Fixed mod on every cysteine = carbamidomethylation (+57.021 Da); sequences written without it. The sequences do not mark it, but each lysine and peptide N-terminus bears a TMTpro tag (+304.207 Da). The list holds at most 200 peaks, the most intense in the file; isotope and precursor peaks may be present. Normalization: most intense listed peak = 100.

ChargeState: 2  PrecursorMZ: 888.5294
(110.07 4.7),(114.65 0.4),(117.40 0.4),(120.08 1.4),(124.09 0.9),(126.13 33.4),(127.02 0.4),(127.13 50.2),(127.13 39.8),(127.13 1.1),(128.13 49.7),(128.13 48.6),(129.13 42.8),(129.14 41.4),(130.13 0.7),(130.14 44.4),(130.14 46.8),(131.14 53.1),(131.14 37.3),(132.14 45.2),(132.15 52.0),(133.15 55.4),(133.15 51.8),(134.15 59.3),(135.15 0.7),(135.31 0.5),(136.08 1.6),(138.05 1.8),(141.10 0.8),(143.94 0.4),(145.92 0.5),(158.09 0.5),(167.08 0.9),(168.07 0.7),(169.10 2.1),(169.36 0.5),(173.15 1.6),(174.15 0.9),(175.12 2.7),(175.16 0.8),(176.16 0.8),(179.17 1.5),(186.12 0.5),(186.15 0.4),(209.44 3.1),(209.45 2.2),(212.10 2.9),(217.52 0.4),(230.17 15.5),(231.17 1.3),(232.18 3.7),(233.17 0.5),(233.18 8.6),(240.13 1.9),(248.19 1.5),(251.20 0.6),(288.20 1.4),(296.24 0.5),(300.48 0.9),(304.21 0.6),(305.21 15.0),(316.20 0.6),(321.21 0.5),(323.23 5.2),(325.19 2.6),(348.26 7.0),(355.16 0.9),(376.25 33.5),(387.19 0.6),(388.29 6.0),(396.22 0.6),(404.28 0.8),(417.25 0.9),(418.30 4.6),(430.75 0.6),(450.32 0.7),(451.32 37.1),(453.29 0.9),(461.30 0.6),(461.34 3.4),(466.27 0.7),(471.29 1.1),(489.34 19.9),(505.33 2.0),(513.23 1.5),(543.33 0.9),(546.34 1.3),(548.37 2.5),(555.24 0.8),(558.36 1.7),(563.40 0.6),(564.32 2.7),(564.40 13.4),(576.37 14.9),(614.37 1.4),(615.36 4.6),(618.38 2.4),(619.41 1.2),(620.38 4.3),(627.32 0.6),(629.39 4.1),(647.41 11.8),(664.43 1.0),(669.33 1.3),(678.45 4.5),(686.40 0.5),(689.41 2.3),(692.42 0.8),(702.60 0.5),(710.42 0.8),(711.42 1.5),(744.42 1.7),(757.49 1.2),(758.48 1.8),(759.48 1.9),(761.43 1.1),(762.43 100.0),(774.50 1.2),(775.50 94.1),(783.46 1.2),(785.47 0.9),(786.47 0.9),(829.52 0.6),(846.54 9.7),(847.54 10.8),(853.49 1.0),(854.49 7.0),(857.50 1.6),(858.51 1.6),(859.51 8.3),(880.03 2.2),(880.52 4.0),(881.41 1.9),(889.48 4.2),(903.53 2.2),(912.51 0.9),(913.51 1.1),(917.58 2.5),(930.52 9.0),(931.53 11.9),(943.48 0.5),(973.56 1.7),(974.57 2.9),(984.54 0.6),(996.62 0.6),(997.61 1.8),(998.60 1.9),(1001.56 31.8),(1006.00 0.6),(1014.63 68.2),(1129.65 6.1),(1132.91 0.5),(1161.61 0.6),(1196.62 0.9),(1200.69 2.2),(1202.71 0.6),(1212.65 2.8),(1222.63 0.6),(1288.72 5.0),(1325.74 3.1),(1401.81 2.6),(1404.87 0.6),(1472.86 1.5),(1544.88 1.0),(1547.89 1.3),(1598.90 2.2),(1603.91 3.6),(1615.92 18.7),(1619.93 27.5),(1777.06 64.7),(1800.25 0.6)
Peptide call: ALSADPAAPNLK, probability 0.99
PTMs: only the fixed ones | Formula: C67[13C]14H136N16[15N]4O23 | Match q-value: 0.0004 | Organism: Python bivittatus
Interpreted peaks:
  126.13 reporter
  127.13 reporter
  127.13 reporter
  127.13 reporter
  128.13 reporter
  128.13 reporter
  129.13 reporter
  129.14 reporter
  130.13 reporter
  130.14 reporter
  130.14 reporter
  131.14 reporter
  131.14 reporter
  132.14 reporter
  132.15 reporter
  133.15 reporter
  133.15 reporter
  134.15 reporter
  135.15 reporter
  141.10 internal-PA-28
  169.10 internal-PA
  212.10 internal-PN
  240.13 internal-PAA
  305.21 whole tag
  325.19 internal-PNL
  348.26 a1
  355.16 internal-ADPA
  376.25 b1
  387.19 internal-LSAD
  396.22 internal-APNL
  451.32 y1
  461.34 a2
  489.34 b2
  548.37 a3
  558.36 b3-18
  564.32 internal-PAAPNL
  564.40 y2
  576.37 b3
  619.41 a4
  629.39 b4-18
  647.41 b4
  678.45 y3
  744.42 b5-18
  757.49 y4-18
  758.48 y4-17
  762.43 b5
  775.50 y4
  829.52 y5-17
  846.54 y5
  912.51 b7-18
  917.58 y6
  930.52 b7
  973.56 a8
  1001.56 b8
  1014.63 y7
  1129.65 y8
  1200.69 y9
  1212.65 b10
  1325.74 b11

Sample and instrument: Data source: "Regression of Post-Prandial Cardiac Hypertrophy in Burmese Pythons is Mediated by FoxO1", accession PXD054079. Species: Python bivittatus. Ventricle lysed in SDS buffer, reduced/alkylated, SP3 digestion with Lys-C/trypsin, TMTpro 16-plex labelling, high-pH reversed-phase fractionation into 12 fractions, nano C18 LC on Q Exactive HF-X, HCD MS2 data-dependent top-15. Recorded for this sample: material: heart ventricle tissue; mixed: pooled feeding timepoints (TMT multiplex). Protease used: trypsin. Spectra were acquired on Q Exactive HF-X. Peaks come from MaxQuant's processed lists, in which most multiply charged fragments are given as 1+.